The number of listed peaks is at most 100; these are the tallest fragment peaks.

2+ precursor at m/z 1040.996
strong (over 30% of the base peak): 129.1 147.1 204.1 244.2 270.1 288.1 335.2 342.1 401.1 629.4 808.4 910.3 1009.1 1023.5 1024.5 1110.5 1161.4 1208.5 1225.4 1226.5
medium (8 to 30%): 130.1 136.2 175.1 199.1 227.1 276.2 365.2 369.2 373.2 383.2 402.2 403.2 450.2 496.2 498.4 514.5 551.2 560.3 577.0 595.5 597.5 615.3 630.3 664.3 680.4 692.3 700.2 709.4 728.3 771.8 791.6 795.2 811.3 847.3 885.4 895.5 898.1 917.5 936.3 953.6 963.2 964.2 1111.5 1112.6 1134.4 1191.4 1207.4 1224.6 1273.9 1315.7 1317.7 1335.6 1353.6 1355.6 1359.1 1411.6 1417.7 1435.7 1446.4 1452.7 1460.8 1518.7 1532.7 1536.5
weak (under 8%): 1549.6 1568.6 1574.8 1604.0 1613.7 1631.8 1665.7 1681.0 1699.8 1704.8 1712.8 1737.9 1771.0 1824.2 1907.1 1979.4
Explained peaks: 147.1 [y1]; 204.1 [y2]; 335.2 [y3]; 450.2 [y4]; 551.2 [y5]; 795.2 [y7]; 910.3 [y8]; 1225.4 [y10]; 1353.6 [y11]; 1452.7 [y12]; 1907.1 [y16]; 175.1 [b2]; 288.1 [b3]; 401.1 [b4]; 514.5 [b5]; 629.4 [b6]; 728.3 [b7]; 953.6 [b9]; 1631.8 [b14]; 129.1 [y1-H2O]; 1435.7 [y12-NH3]; 1549.6 [y13-H2O]; 270.1 [b3-H2O]; 383.2 [b4-H2O]; 1613.7 [b14-H2O]; 373.2 [a4]; 402.2 [b4 M+1]; 630.3 [b6 M+1]; 1226.5 [y10 M+1]
Interpretation: SSILLDVKPW[Dioxidation]DDETDMGK
Conf.: 90%
Molecular formula: C89H141N21O34S

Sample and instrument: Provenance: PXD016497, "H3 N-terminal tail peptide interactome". The sample analysed here came from Xenopus laevis. Conditions of this sample: material: egg extract; extract: biotinylated H3.3 N-terminal tail peptide pull-down, streptavidin beads. Digestion protease: trypsin. Acquired on Orbitrap Fusion with HCD. Expect fragment mass errors of up to 0.5 m/z.